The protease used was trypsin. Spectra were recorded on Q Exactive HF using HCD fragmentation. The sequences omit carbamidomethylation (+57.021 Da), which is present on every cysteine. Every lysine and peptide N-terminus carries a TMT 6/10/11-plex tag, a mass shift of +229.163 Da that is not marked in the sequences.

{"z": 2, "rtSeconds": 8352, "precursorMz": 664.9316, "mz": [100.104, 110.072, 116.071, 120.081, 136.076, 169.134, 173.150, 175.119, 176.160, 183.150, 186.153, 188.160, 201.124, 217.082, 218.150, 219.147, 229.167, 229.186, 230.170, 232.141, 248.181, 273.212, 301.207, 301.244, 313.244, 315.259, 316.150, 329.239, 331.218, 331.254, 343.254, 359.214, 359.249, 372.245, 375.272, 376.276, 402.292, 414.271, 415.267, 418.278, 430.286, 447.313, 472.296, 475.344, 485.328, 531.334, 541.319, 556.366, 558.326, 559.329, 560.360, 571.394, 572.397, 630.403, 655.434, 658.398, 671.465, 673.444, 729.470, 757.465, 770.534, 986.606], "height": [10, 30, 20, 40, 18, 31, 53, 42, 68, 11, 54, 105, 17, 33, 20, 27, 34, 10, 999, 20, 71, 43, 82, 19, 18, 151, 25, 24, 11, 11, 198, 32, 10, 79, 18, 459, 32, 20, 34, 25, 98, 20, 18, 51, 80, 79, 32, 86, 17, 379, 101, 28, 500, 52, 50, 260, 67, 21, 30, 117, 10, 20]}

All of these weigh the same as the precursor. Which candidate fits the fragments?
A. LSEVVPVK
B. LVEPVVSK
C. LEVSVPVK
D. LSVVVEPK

Answer: A (LSEVVPVK).

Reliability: 99%
Assigned peaks: 217.082 is int. SE, 230.170 is cleaved tag, 315.259 is a1, 316.150 is int. SEV, 343.254 is b1, 359.249 is y1-NH3, 376.276 is y1, 402.292 is a2, 430.286 is b2, 475.344 is y2, 531.334 is a3, 541.319 is b3-H2O, 559.329 is b3, 572.397 is y3, 630.403 is a4, 658.398 is b4, 671.465 is y4, 729.470 is a5, 757.465 is b5, 770.534 is y5, 986.606 is y7